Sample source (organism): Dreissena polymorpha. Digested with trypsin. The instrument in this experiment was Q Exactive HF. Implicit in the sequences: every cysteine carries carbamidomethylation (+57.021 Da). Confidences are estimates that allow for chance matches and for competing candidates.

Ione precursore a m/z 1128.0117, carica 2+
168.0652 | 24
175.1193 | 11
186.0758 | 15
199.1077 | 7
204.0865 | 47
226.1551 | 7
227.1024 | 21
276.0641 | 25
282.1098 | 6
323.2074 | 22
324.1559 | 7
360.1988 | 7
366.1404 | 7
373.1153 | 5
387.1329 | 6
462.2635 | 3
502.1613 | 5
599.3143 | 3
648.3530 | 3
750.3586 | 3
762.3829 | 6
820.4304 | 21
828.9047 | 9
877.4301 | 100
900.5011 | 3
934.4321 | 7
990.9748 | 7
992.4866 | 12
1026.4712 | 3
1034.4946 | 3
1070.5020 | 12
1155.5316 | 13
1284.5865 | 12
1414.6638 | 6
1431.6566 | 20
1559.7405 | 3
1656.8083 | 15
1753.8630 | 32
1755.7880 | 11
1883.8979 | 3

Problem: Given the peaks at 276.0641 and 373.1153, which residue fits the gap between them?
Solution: A gap of 97.0512 fits proline (P), residue mass 97.0528.

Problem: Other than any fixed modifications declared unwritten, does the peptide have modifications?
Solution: No, nothing to report.

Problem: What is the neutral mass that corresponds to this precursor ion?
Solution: 2254.009 Da, obtained as 2 × (m/z − 1.00728).

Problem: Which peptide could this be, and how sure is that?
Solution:
  DCPEPPKFEYGDATWSSLR (prob. 99%)

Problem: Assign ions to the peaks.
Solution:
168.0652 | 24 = ?
175.1193 | 11 = y1
186.0758 | 15 = ?
199.1077 | 7 = internal-PE-CO
204.0865 | 47 = ?
226.1551 | 7 = internal-PK
227.1024 | 21 = internal-PE
276.0641 | 25 = b2
282.1098 | 6 = ?
323.2074 | 22 = internal-PPK
324.1559 | 7 = internal-PEP
360.1988 | 7 = ?
366.1404 | 7 = ?
373.1153 | 5 = b3
387.1329 | 6 = internal-CPE
462.2635 | 3 = y4
502.1613 | 5 = b4
599.3143 | 3 = ?
648.3530 | 3 = y5
750.3586 | 3 = ?
762.3829 | 6 = internal-PPKFEY
820.4304 | 21 = y7
828.9047 | 9 = y14(2+)
877.4301 | 100 = y15(2+)
900.5011 | 3 = ?
934.4321 | 7 = ?
990.9748 | 7 = ?
992.4866 | 12 = y9
1026.4712 | 3 = ?
1034.4946 | 3 = ?
1070.5020 | 12 = y18(2+)
1155.5316 | 13 = y10
1284.5865 | 12 = y11
1414.6638 | 6 = ?
1431.6566 | 20 = y12
1559.7405 | 3 = y13
1656.8083 | 15 = y14
1753.8630 | 32 = y15
1755.7880 | 11 = ?
1883.8979 | 3 = ?

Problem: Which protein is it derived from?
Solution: Sushi, von Willebrand factor type A, EGF and pentraxin domain-containing protein 1 (DPMN_082738, A0A9D3Y9T2), residues 1595 to 1613 (not unique: other genes encoding it, 1).